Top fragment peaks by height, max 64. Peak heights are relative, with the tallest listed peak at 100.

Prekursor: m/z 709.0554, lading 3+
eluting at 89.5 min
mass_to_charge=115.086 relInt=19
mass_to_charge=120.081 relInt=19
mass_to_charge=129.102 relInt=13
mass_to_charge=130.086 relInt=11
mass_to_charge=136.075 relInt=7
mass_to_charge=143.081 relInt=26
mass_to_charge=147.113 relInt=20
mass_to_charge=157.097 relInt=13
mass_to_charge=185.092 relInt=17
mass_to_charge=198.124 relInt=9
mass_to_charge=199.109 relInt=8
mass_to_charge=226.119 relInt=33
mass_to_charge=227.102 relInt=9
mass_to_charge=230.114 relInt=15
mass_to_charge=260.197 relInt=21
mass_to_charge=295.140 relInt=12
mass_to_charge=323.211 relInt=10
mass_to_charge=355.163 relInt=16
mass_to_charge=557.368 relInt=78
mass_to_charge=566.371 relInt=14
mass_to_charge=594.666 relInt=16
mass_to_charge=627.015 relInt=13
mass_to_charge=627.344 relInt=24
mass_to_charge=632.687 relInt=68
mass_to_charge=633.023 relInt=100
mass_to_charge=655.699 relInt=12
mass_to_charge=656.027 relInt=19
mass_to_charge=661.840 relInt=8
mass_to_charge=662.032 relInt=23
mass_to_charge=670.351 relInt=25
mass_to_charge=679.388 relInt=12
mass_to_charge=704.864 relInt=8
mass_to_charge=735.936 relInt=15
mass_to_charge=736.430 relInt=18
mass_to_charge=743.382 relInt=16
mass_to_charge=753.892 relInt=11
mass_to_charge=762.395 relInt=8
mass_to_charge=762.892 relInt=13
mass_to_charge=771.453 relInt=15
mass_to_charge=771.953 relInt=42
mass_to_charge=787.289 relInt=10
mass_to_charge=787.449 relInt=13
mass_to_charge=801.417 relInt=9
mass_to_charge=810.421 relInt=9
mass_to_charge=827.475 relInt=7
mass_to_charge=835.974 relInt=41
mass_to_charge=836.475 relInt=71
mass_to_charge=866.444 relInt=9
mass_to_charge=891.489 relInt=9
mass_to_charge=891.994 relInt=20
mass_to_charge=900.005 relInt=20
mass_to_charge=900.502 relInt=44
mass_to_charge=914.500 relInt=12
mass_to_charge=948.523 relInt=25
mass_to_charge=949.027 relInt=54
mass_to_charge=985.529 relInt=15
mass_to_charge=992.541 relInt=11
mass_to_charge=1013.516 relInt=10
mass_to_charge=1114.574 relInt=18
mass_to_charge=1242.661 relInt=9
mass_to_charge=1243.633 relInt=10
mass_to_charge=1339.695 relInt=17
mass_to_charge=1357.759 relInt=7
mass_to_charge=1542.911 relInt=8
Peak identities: y1+ = 147.113, y2+ = 260.197, y5+ = 557.368, y12+ = 1357.759, y12++ = 679.388, y13++ = 735.936, y14++ = 771.453, y15++ = 835.974, y16++ = 900.005, y17++ = 948.523, y17+++ = 632.687, b2+ = 143.081, b3+ = 230.114, y1-H2O+ = 129.102, y1-NH3+ = 130.086, y16-NH3++ = 891.489, a2+ = 115.086, internal-PQE = 355.163, y17+++ 13C = 633.023, y15++ 13C = 836.475, y17++ 13C = 949.027
Interpretation: AASPQEALTTVLRDDPSILK
Estimated probability: 99%
Chemical formula: C92H157N25O32; Theoretical neutral mass: 2124.1426 Da; Error: +0.8 ppm; Share of listed intensity explained: 51%; Backbone bonds with an ion: 10 of 19; Protein: Carrier superfamily protein (TGME49_208560, S8FC35); Location: 396-415; Order taken from the database: T9-D15, P16-I18

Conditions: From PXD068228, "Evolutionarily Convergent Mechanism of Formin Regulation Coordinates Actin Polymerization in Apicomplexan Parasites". Species of origin: Toxoplasma gondii ME49. The study asks how formin 1 (FRM1) in Toxoplasma gondii is positioned at the parasite apex and regulated during the switch from intracellular replication to motility. Proteins bound to beads, likely co-purifying with FRM1, were identified by mass spectrometry; this revealed a complex with a protein methyltransferase. Experimental condition: strain: ME49; extract: in-gel tryptic digest. For digestion, trypsin was used. Data were collected on Orbitrap Eclipse.